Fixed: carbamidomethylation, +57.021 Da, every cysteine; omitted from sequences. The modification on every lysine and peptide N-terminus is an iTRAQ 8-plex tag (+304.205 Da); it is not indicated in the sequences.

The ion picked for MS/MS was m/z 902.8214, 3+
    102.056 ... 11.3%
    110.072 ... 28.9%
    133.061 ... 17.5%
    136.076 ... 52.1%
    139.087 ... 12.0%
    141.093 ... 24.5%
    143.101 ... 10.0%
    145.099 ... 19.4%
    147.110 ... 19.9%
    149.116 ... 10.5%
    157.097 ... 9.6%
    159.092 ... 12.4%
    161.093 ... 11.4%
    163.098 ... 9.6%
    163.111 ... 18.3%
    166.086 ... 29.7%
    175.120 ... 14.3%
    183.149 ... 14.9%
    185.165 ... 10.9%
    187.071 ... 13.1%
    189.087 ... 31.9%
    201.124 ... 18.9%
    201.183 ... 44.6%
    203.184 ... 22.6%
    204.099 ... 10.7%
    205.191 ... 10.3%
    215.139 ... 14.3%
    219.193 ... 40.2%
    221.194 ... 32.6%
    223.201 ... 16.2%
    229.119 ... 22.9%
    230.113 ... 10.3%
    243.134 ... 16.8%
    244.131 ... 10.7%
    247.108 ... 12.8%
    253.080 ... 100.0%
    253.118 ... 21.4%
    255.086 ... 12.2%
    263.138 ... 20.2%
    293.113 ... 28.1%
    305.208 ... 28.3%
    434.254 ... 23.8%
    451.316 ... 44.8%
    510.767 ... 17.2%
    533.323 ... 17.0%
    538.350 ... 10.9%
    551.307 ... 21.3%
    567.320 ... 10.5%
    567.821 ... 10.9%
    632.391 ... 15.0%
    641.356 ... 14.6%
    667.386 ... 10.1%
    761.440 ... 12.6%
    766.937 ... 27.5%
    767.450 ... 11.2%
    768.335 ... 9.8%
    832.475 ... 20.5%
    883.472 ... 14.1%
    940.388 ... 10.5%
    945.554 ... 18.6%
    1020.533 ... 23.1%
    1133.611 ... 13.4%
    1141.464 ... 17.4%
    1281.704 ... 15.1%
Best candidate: EVVEAINQGESIIHDTESK (0.99)
PTMs: only the fixed ones | Error: +3.3 ppm | Matched intensity: 24% | Bond coverage: 12 of 18 | Neutral mass: 2705.442 Da | Stretches of unproven order: N7-I12, D15-T16
Peak annotations: 102.056 [Imm-E]; 110.072 [Imm-H]; 434.254 [b1]; 451.316 [y1]; 510.767 [y6^2+]; 533.323 [b2]; 538.350 [y2]; 567.320 [y7^2+]; 567.821 [y7^2+ 13C]; 632.391 [b3]; 667.386 [y3]; 761.440 [b4]; 832.475 [b5]; 883.472 [y5]; 945.554 [b6]; 1020.533 [y6]; 1133.611 [y7]

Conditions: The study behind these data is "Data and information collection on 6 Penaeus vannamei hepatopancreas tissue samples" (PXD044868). Sample origin: Penaeus vannamei. The sample: material: hepatopancreas; treatment: white spot syndrome virus infection; time: 12 h post infection. Cleavage enzyme: trypsin. These spectra were measured on Q Exactive HF.